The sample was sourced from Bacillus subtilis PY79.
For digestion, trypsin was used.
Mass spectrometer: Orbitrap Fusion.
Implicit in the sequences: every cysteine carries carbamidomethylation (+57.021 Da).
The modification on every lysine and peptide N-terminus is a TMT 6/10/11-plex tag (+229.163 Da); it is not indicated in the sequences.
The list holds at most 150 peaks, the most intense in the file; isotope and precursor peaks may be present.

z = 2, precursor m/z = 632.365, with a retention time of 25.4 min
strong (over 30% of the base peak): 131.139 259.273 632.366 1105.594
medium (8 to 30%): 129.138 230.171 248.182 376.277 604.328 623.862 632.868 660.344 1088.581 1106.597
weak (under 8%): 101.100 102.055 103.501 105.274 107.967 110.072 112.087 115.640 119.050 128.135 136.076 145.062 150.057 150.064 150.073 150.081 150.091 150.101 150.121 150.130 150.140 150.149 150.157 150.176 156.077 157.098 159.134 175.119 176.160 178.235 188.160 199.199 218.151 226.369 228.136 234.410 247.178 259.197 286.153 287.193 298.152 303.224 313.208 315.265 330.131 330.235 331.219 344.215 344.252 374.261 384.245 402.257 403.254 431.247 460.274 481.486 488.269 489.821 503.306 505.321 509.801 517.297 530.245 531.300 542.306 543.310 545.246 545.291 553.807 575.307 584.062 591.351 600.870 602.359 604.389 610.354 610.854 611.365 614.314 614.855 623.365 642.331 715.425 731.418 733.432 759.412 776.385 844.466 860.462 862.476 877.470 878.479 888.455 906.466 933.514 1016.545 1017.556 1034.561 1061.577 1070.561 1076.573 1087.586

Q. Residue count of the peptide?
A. Residues: 7.

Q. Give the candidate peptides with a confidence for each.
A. TAEEVEK
Conf.: 99%
Alternatives: n/a

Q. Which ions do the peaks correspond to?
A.
102.06  E immonium
128.14  reporter ion
129.14  reporter ion
131.14  reporter ion
230.17  cleaved tag
303.22  a_1
330.13  internal-AEE
331.22  b_1
374.26  a_2
376.28  y_1
384.25  b_2-H2O
402.26  b_2
503.31  a_3
505.32  y_2
531.30  b_3
604.39  y_3
623.37  p-H2O 2+
632.37  p 2+
632.87  p 2+ M+1
642.33  b_4-H2O
660.34  b_4
715.43  y_4-H2O
731.42  a_5
733.43  y_4
759.41  b_5
844.47  y_5-H2O
860.46  a_6
862.48  y_5
888.46  b_6
933.51  y_6

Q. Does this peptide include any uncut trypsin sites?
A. No, none.

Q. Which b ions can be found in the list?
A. b1, b2, b3, b4, b5 and b6.

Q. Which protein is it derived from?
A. Foldase protein PrsA (prsA, P24327), residues 149 to 155.

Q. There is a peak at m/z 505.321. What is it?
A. The identity of the m/z 505.321 peak is y_2: the last 2 residues (EK), charge 1+.